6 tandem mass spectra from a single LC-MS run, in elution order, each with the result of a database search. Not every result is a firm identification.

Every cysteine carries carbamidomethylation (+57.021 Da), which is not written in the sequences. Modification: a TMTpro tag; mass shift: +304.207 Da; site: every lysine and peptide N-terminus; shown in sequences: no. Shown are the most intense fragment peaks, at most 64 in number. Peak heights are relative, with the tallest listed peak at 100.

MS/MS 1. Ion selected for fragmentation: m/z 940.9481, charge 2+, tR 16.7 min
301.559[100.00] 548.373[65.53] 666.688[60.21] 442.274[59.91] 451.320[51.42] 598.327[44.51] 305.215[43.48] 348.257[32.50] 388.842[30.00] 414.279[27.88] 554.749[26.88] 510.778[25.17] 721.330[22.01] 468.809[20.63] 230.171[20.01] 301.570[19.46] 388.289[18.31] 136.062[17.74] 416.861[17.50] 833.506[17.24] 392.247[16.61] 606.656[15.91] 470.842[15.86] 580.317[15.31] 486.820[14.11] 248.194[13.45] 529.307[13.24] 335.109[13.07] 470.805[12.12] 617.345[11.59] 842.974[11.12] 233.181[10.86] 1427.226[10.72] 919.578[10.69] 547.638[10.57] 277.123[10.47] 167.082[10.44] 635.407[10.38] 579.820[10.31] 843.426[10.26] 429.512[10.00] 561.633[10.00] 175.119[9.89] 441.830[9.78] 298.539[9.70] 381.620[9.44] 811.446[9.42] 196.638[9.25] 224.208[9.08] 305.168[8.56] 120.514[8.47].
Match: HSS(+79.97)PSS(+79.97)PTSPK selected as M+1
Probability: 55%
Other candidates: HSS(+79.97)PS(+79.97)SPTSPK selected as M+1 (confidence 25%); HSSPS(+79.97)S(+79.97)PTSPK selected as M+1 (confidence 10%)
Positional isomers that this scan does not fully resolve.
From protein: Cyclin-dependent kinase 14 (Cdk14, O35495)
Assignments (top candidate): {"305.215": "cleaved tag", "414.279": "a1+", "442.274": "b1+", "451.320": "y1+", "529.307": "b2+", "548.373": "y2+", "598.327": "b3-H3PO4+", "635.407": "y3+", "833.506": "y5+"}

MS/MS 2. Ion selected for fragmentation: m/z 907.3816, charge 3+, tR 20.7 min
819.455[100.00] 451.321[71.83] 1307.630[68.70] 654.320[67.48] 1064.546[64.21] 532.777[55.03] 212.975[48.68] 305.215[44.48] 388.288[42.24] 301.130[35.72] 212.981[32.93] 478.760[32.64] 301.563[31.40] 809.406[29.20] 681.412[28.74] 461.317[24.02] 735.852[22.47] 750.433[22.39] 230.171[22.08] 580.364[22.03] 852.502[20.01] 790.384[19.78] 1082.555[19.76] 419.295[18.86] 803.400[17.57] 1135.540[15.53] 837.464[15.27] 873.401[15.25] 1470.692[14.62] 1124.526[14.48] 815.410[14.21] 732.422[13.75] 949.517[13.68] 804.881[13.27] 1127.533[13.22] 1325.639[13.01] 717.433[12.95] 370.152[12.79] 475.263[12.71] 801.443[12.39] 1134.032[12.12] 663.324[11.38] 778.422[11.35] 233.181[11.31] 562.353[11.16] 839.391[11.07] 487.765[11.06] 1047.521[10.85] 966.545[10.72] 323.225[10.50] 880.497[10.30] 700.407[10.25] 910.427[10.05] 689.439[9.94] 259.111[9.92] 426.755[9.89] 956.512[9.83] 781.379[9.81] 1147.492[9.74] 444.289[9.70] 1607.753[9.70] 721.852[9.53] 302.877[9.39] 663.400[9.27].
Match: RQQYS(+79.97)DQDYHS(+79.97)S(+79.97)TEK
Probability: 65%
Other candidates: RQQYS(+79.97)DQDY(+79.97)HSS(+79.97)TEK (confidence 25%)
Positional isomers that this scan does not fully resolve.
From protein: Tight junction protein 2 (Tjp2, Q9Z0U1)
Assignments (top candidate): {"305.215": "cleaved tag", "451.321": "y1+", "461.317": "b1+", "475.263": "b5-H3PO4++", "532.777": "b6-H3PO4++", "562.353": "y2-H2O+", "580.364": "y2+", "654.320": "b8-H3PO4++", "663.400": "y3-H2O+", "681.412": "y3+", "689.439": "a3+", "700.407": "b3-NH3+", "717.433": "b3+", "735.852": "b9-H3PO4++", "750.433": "y4-H3PO4+", "852.502": "a4+", "880.497": "b4+", "949.517": "b5-H3PO4+", "1064.546": "b6-H3PO4+", "1307.630": "b8-H3PO4+", "1470.692": "b9-H3PO4+", "1607.753": "b10-H3PO4+"}

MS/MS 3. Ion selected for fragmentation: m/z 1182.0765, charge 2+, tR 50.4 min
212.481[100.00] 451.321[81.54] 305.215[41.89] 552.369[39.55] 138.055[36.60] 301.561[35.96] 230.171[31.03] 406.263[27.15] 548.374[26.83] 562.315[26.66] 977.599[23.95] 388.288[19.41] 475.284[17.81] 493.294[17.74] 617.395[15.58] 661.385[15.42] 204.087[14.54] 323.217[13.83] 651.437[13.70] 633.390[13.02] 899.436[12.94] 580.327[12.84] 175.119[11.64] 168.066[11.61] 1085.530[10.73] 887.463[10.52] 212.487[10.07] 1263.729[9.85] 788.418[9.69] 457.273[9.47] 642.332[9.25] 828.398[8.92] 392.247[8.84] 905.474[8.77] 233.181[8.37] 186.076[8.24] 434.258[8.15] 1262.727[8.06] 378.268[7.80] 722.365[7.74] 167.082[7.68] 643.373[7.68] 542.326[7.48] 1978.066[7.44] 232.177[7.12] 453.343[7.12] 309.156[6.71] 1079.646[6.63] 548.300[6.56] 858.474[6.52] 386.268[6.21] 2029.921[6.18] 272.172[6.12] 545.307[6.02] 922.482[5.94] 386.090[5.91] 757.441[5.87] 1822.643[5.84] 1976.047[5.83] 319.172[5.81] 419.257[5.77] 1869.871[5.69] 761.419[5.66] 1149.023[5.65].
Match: TSSVS(+79.97)SS(+79.97)PSTPTQVTK selected as M+1
Probability: 25%
Other candidates: TSSVSS(+79.97)S(+79.97)PSTPTQVTK selected as M+1 (confidence 15%); TSSVS(+79.97)SSPST(+79.97)PTQVTK selected as M+1 (confidence 10%); TSSVS(+79.97)S(+79.97)SPSTPTQVTK selected as M+1 (confidence 10%)
Positional isomers that this scan does not fully resolve.
Assignments (top candidate): {"305.215": "cleaved tag", "378.268": "a1+", "406.263": "b1+", "451.321": "y1+", "475.284": "b2-H2O+", "493.294": "b2+", "552.369": "y2+", "562.315": "b3-H2O+", "580.327": "b3+", "651.437": "y3+", "661.385": "b4-H2O+", "977.599": "y6+", "1262.727": "y9+", "1263.729": "y9+ iso1", "1869.871": "y14+"}

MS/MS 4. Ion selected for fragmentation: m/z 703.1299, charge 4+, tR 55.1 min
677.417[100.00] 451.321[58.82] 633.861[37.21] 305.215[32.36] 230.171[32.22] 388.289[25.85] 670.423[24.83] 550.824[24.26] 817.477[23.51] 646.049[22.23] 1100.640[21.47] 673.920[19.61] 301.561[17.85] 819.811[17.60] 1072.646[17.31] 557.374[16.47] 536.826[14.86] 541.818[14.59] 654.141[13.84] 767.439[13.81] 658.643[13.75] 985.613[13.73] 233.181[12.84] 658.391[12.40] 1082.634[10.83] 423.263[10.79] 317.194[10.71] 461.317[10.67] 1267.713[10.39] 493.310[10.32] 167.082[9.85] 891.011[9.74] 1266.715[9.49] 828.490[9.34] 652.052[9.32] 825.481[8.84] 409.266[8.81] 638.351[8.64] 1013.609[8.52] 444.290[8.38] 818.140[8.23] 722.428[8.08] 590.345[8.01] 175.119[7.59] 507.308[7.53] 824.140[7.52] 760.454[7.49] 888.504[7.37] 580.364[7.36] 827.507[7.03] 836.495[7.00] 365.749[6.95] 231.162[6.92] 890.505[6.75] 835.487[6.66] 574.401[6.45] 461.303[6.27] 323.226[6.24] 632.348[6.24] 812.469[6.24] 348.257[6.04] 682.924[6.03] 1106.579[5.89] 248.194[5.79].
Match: RLPSSPASPS(+79.97)PKGT(+79.97)PEK selected as M+1
Probability: 95%
Elemental formula: C99[13C]21H203N25[15N]6O40P2
Theoretical neutral mass: 2807.4805 Da
Cleavages seen: 8 of 16
From protein: Band 4.1-like protein 1 (Epb41l1, Q9Z2H5)
Stretches of unproven order: P3-S5, P6-A7, P9-T14
Assignments: {"231.162": "b1++", "305.215": "cleaved tag", "423.263": "b5++", "451.321": "y1+", "461.317": "b1+", "507.308": "b7++", "541.818": "b8-H2O++", "550.824": "b8++", "557.374": "b2-NH3+", "574.401": "b2+", "580.364": "y2+", "590.345": "b9-H2O++", "633.861": "b10-H3PO4++", "673.920": "y7-H3PO4++", "677.417": "y3+", "760.454": "y4-H3PO4+", "817.477": "y5-H3PO4+", "827.507": "b5-H2O+", "828.490": "b5-NH3+", "985.613": "a7+", "1013.609": "b7+", "1072.646": "a8+", "1082.634": "b8-H2O+", "1100.640": "b8+", "1266.715": "b10-H3PO4+", "1267.713": "b10-H3PO4+ iso1"}

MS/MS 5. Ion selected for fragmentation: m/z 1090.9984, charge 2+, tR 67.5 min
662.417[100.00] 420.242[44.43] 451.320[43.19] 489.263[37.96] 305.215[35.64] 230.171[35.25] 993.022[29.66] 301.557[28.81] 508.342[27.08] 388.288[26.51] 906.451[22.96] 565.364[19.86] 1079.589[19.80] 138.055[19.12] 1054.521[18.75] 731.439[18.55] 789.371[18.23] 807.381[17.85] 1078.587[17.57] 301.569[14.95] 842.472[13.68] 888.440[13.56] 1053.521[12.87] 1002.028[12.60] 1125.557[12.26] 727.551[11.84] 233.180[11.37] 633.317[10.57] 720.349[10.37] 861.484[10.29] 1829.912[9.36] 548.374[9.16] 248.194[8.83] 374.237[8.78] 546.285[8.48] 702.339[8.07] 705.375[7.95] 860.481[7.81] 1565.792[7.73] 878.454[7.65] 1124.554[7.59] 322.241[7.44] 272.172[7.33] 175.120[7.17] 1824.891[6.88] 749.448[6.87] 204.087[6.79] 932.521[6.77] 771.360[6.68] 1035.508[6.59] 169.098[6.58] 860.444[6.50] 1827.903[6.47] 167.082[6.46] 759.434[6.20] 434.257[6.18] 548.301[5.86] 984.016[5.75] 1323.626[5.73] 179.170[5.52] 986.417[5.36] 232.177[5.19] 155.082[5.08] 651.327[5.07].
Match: DSGSS(+79.97)SVFAES(+79.97)PGGK selected as M+1
Probability: 55%
Other candidates: DS(+79.97)GSSSVFAES(+79.97)PGGK selected as M+1 (confidence 25%); DSGSSS(+79.97)VFAES(+79.97)PGGK selected as M+1 (confidence 10%)
Positional isomers that this scan does not fully resolve.
From protein: SRC kinase signaling inhibitor 1 (Srcin1, Q9QWI6)
Assignments (top candidate): {"155.082": "int PG", "305.215": "cleaved tag", "420.242": "b1+", "451.320": "y1+", "489.263": "b2-H2O+", "508.342": "y2+", "546.285": "b3-H2O+", "565.364": "y3+", "633.317": "b4-H2O+", "651.327": "b4+", "662.417": "y4+", "720.349": "b5-H3PO4+", "731.439": "y5-H3PO4+", "807.381": "b6-H3PO4+", "860.481": "y6-H3PO4+", "861.484": "y6-H3PO4+ iso1", "906.451": "b7-H3PO4+", "986.417": "b7-H2O+", "1053.521": "b8-H3PO4+", "1054.521": "b8-H3PO4+ iso1", "1078.587": "y8-H3PO4+", "1079.589": "y8-H3PO4+ iso1", "1124.554": "b9-H3PO4+", "1125.557": "b9-H3PO4+ iso1"}

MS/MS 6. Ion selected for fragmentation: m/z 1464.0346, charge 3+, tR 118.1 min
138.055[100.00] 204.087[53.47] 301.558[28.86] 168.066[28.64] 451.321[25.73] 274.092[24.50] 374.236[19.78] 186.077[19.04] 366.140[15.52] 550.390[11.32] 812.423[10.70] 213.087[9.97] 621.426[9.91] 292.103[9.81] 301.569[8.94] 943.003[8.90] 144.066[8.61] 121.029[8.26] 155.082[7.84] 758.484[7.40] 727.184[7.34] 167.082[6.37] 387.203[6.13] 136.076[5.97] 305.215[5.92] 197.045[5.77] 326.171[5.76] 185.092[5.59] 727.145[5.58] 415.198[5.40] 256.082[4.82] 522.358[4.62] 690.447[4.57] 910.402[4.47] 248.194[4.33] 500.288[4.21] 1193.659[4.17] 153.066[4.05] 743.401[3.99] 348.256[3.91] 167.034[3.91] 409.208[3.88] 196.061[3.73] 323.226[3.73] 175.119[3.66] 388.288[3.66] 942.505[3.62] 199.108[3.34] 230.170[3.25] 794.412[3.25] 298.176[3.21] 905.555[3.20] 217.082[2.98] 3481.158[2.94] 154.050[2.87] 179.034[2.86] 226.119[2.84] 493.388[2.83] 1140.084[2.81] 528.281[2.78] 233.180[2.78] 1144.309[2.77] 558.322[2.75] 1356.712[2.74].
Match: S(+79.97)PSANS(+79.97)PQSSAVSPTPDITSEPPGYIYSSNFHAVK selected as M+2
Probability: 50%
Other candidates: S(+79.97)PSANSPQSSAVS(+79.97)PTPDITSEPPGYIYSSNFHAVK selected as M+2 (confidence 15%); S(+79.97)PSANSPQSSAVSPT(+79.97)PDITSEPPGYIYSSNFHAVK selected as M+2 (confidence 10%)
Positional isomers that this scan does not fully resolve.
Assignments (top candidate): {"136.076": "Imm-Y", "305.215": "cleaved tag", "451.321": "y1+", "550.390": "y2+", "558.322": "b3-H3PO4+", "621.426": "y3+", "743.401": "b5-H3PO4+", "758.484": "y4+", "905.555": "y5+", "910.402": "b6-H3PO4+", "942.505": "y14++", "943.003": "y14++ iso1", "1193.659": "y8+", "1356.712": "y9+"}

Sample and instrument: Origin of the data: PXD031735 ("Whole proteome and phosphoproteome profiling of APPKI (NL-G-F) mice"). The sample derives from Mus musculus. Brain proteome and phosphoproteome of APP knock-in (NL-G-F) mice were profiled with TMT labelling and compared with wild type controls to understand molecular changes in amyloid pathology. Conditions of this sample: material: brain. Proteins were subjected to digestion with trypsin. For these measurements the instrument was Q Exactive HF and fragmentation was done by HCD.